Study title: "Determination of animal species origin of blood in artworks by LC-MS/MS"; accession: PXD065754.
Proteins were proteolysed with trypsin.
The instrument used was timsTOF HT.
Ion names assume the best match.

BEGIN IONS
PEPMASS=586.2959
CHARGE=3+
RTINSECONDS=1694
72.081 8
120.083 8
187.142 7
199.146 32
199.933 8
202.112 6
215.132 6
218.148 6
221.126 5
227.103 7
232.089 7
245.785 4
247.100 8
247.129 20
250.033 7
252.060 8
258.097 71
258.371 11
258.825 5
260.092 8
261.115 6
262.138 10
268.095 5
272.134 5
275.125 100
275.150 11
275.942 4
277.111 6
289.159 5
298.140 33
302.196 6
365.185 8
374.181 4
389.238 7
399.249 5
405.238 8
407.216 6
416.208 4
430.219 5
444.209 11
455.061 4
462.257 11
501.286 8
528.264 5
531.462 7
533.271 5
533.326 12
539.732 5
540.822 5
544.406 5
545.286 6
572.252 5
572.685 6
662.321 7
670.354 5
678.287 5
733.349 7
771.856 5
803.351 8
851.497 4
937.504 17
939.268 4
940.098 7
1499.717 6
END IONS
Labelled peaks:
- 275.125: b2
- 298.140: internal PAE
- 247.129: a2
- 937.504: y9
- 462.257: y4
- 262.138: y2
- 120.083: immonium F
- 72.081: immonium V
- 670.354: y6
- 572.252: b5
Peptide call: HHPAEFTPAVHASLDK
Confidence: 0.75
Precursor neutral mass: 1755.866 Da